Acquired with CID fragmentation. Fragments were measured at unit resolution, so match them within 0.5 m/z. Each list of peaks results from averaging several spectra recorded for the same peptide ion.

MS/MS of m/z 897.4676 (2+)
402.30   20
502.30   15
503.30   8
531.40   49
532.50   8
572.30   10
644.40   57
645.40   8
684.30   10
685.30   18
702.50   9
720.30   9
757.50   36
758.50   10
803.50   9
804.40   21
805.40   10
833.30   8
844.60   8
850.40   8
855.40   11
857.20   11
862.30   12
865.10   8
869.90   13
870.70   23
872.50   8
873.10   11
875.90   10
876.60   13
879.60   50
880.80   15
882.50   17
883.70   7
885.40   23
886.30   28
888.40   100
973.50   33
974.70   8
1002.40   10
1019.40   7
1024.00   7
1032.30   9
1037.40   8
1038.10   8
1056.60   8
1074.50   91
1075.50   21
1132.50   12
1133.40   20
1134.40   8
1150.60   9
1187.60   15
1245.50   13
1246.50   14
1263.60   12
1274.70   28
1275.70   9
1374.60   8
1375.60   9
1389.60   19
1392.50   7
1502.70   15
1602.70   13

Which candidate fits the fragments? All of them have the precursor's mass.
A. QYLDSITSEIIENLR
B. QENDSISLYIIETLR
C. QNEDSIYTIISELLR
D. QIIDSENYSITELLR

A.

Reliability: 99%
Assignments: 888.40 [parent-H2O 2+]; 1074.50 [y9]; 644.40 [y5]; 531.40 [y4]; 757.50 [y6]; 973.50 [y8]; 1274.70 [y11]; 886.30 [y7]; 804.40 [b7-NH3]; 1075.50 [y9 iso1]; 1133.40 [b10-NH3]; 402.30 [y3]; 1389.60 [y12]; 1502.70 [y13]; 502.30 [b4-H2O]; 1187.60 [y10]; 1246.50 [b11-NH3]; 1602.70 [b14-NH3]; 1245.50 [b11-H2O]; 1263.60 [b11]; 1132.50 [b10-H2O]; 805.40 [b7-NH3 iso1]; 758.50 [y6 iso1]; 1150.60 [b10]; 1375.60 [b12-NH3]; 720.30 [b6]; 1275.70 [y11 iso1]; 803.50 [b7-H2O]; 702.50 [b6-H2O]; 1056.60 [y9-H2O]; 532.50 [y4 iso1]; 1134.40 [b10-NH3 iso1]; 1374.60 [b12-H2O]; 1037.40 [b9]; 645.40 [y5 iso1]; 1019.40 [b9-H2O]; 1392.50 [b12]